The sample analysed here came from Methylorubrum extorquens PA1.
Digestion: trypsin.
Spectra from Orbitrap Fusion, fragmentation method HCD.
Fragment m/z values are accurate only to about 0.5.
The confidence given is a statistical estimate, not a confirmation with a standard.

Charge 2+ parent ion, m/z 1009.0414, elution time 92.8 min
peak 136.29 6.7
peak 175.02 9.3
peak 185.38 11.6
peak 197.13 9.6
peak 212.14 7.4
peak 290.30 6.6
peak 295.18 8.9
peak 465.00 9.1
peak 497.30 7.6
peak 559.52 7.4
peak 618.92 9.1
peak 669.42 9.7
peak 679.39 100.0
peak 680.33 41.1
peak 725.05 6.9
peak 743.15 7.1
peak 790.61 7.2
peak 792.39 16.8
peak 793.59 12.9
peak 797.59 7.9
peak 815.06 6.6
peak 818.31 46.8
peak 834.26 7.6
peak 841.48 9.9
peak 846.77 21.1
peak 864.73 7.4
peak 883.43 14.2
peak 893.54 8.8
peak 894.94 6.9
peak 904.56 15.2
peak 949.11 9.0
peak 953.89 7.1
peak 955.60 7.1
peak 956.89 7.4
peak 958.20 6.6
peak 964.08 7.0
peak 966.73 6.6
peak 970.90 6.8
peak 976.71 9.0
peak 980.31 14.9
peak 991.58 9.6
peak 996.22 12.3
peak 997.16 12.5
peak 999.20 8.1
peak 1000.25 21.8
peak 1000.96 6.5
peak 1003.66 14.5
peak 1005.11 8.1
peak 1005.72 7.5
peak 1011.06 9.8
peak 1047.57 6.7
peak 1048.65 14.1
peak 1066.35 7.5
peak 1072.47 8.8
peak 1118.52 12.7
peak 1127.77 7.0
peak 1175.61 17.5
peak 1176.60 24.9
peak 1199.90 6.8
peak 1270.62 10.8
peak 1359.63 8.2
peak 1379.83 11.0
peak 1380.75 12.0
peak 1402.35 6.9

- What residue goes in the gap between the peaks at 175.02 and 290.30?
  The difference is 115.28, which corresponds to aspartate (D), residue mass 115.03.

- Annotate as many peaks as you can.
  175.02 → y(1) +R
290.30 → y(2) +D
679.39 → y(5) +PYE
792.39 → y(6) +I
976.71 → y(8) +AL
1047.57 → y(9) +A
1118.52 → y(10) +A
1175.61 → y(11) +G
1379.83 → y(13) +GF
818.31 → y(16)^2+ +PGT
846.77 → y(17)^2+ +G
1000.25 → precursor-18^2+
136.29 → Imm-Y
680.33 → y(5) isotope
1380.75 → y(13) isotope

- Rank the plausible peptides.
  LVLGPGTGFGAAALIPYEDR
Reliability: confident